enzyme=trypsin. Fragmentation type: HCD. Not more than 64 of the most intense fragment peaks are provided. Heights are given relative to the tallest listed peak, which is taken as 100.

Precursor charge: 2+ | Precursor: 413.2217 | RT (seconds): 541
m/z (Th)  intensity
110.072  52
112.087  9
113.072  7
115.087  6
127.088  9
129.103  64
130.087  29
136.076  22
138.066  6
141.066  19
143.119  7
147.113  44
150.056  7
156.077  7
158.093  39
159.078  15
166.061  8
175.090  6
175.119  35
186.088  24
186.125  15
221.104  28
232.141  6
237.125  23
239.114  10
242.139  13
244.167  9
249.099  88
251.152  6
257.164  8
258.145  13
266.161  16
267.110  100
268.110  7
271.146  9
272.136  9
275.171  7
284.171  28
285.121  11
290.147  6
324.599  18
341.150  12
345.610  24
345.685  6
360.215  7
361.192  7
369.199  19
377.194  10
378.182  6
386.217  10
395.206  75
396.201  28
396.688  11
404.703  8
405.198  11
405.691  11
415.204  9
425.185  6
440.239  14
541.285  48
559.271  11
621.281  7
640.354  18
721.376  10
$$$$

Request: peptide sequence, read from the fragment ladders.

Precursor m/z 413.2217 at 2+ works out to 824.429 Da neutral mass.

Reading the y ions from the C-terminus, with water plus a proton (19.018) as the start:
y1 175.119: +156.101 = R
y2 232.141: +57.022 = G
y3 369.199: +137.058 = H
y4 440.239: +71.040 = A
y5 541.285: +101.046 = T
y6 640.354: +99.069 = V
Difference between MH+ and the last y ion: 185.08 = a gap that may be A + N, or G + Q (this step gives no order)

So far the sequence reads <gap 185.08>VTAHGR, with masses in place of the unread parts.

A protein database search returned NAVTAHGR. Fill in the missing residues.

NA accounts for the 185.08 gap (calc. 185.080).
Whole peptide: calculated 824.425 Da, measured 824.429.

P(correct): 0.99
Fragment ions: imm(H) at 110.072 | imm(R-NH3) at 112.087 | a2 at 158.093 | y1 at 175.119 | b2 at 186.088 | y2 at 232.141 | a3 at 257.164 | y5^2+ at 271.146 | y3 at 369.199 | prec-NH3^2+ at 404.703 | y4 at 440.239 | y5 at 541.285 | y6 at 640.354